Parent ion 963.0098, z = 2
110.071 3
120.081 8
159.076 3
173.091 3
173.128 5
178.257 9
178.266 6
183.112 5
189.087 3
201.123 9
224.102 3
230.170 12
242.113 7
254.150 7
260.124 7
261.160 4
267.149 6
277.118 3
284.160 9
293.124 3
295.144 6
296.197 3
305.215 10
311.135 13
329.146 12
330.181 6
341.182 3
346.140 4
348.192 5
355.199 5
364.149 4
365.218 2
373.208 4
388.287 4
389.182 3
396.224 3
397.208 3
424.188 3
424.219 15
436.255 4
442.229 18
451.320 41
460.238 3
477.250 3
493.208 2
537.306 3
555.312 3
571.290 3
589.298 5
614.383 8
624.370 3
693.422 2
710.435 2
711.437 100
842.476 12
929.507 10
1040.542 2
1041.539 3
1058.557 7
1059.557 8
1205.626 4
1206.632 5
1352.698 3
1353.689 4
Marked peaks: 451.320 y1, 614.383 y2, 711.437 y3, 842.476 y4, 929.507 y5, 1058.557 y6, 1205.626 y7, 1352.698 y8, 201.123 b2, 373.208 b4, 460.238 b5, 693.422 y3-H2O, 1040.542 y6-H2O, 183.112 b2-H2O, 254.150 b3-H2O, 355.199 b4-H2O, 442.229 b5-H2O, 555.312 b6-H2O, 173.128 a2, 159.076 internal-SA, 173.091 internal-AT, 189.087 internal-TS, 242.113 internal-SAT-H2O, 260.124 internal-SAT, 261.160 internal-IF, 267.149 internal-FF-CO, 277.118 internal-FE, 295.144 internal-FF, 330.181 internal-SIF-H2O, 346.140 internal-FES-H2O, 348.192 internal-SIF, 364.149 internal-FES, 424.188 internal-FFE, 120.081 imm F, 305.215 tag ion, 1041.539 y6-H2O iso1, 1059.557 y6 iso1, 1206.632 y7 iso1
Likeliest peptide: ISATSIFFESMPYK[TMTpro]
Match probability: 99%
Competing matches: n/a
Modified residues: a TMTpro tag on K14
Chemical formula: C84[13C]7H138N16[15N]2O25S
Monoisotopic mass: 1923.9977 Da
Mass error: +3.8 ppm
Backbone bonds with an ion: 11 of 13
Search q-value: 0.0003
Observed mass: 1924.005 Da
Order taken from the database: I1-S2, A3-T4

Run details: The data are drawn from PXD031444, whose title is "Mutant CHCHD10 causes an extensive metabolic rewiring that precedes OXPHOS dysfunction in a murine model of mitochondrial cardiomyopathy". The sample was prepared from Mus musculus. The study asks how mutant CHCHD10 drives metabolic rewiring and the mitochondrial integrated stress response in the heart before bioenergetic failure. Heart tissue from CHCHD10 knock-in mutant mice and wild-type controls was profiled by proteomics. Experimental condition: material: heart. The protein sample was treated with trypsin for digestion. Run on Orbitrap Fusion Lumos, fragmented with HCD.